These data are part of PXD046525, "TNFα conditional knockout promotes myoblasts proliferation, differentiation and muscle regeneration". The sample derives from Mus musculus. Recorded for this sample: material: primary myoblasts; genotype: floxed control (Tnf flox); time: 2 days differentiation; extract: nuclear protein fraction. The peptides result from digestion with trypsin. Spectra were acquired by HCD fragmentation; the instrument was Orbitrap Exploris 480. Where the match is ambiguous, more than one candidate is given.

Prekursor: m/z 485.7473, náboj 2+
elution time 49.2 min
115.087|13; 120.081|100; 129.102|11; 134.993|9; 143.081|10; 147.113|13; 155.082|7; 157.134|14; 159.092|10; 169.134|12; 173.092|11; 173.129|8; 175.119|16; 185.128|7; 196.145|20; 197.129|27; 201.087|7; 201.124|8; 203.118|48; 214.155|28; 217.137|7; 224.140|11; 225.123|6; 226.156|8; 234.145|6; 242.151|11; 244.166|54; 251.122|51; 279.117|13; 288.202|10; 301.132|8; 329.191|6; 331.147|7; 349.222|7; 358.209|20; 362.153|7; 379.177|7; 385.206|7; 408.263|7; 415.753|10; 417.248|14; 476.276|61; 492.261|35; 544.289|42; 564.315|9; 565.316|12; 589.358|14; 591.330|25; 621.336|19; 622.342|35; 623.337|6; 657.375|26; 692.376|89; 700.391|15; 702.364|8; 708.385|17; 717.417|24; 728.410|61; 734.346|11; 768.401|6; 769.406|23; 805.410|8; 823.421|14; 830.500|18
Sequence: FMTVLCTR
Est. probability: 0.99
Modified residues: none
Monoisotopic mass: 969.4776 Da
Mass error: +2.5 ppm
Share of listed intensity explained: 29%
Bond coverage: 6 of 7
From protein: Annexin A6 (Anxa6, P14824)
Protein's organism: Mus musculus
Observed mass: 969.480 Da
Fragment ions: 120.081: imm F, 175.119: y1, 251.122: a2, 279.117: b2, 362.153: b3-H2O, 379.177: y3, 492.261: y4, 591.330: y5, 692.376: y6, 805.410: y7-H2O, 823.421: y7